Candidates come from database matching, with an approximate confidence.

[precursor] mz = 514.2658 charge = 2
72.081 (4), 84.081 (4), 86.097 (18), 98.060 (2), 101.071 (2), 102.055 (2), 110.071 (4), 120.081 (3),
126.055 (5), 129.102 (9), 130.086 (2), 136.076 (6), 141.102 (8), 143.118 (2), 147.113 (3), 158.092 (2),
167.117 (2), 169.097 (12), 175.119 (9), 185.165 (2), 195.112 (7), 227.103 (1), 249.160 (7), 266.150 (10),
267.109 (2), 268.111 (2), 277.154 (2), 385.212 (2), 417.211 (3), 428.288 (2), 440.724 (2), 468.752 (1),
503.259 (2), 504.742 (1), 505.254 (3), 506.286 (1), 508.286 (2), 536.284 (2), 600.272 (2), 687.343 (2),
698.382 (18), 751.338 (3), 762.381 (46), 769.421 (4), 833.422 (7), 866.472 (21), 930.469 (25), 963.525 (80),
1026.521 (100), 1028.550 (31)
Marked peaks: 175.119 y1 | 536.284 y4 | 762.381 y6 | 833.422 y7 | 417.211 y7 2+ | 930.469 y8 | 195.112 b2 | 266.150 b3 | 158.092 y1-NH3 | 698.382 y6-CH4SO | 769.421 y7-CH4SO | 385.212 y7-CH4SO 2+ | 866.472 y8-CH4SO | 167.117 a2 | 86.097 imm(L/I) | 102.055 imm(E)
Hits:
#1 PPAPETLM(+15.99)R - 99%
Mass error: +0.2 ppm
Explained intensity: 36%
Bond coverage: 5 of 8
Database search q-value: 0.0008
Measured neutral mass: 1026.517 Da

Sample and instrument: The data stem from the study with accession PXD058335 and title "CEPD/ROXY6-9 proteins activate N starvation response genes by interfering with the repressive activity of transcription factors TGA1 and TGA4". Source species: Arabidopsis thaliana. Sample details: strain: Col-0; material: root; treatment: biotin 150 µM, 1 h; extract: streptavidin pull-down of biotinylated proteins. The enzyme used for digestion was trypsin. Instrument = Q Exactive HF. Fragment peaks have been charge-reduced to 1+ wherever their charge could be determined.